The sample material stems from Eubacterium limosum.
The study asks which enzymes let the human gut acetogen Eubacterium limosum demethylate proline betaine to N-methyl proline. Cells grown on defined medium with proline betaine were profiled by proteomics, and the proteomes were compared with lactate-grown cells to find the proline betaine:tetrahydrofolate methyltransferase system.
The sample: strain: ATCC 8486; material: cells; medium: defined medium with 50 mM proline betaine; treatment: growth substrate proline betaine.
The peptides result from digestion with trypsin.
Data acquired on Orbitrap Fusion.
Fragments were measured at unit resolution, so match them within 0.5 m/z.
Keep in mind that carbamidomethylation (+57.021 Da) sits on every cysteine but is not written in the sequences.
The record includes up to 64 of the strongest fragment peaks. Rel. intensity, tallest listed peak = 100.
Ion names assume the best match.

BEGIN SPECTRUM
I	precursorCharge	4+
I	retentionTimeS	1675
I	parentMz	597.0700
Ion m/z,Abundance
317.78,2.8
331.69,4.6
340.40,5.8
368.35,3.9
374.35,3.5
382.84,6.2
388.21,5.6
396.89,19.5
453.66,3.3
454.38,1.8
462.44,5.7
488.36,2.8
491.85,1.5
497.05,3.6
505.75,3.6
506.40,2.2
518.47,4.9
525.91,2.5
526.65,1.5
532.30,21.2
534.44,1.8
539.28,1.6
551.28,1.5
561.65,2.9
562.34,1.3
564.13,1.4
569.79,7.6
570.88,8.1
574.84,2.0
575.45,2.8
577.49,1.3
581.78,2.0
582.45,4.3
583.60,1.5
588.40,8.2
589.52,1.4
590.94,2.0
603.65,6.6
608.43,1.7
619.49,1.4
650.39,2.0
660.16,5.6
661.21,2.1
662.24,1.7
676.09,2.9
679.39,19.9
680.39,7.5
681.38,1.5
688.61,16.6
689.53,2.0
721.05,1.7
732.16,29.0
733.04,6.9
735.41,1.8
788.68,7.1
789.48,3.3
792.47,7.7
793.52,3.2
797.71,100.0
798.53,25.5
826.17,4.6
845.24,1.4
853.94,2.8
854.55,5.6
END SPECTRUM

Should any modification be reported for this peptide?
The answer is no.

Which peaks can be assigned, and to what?
b8(2+) or y12-H2O(3+)	396.89
y16(3+)	532.30
b7	679.39
b7 M+1	680.39
y14(2+)	688.61
y15(2+)	732.16
b8	792.47
b8 M+1	793.52
y16(2+)	797.71
y17(2+)	853.94

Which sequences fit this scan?
VHTVGNAIMSGIGIGDKPVTGYAK
Certainty: almost certain, 99%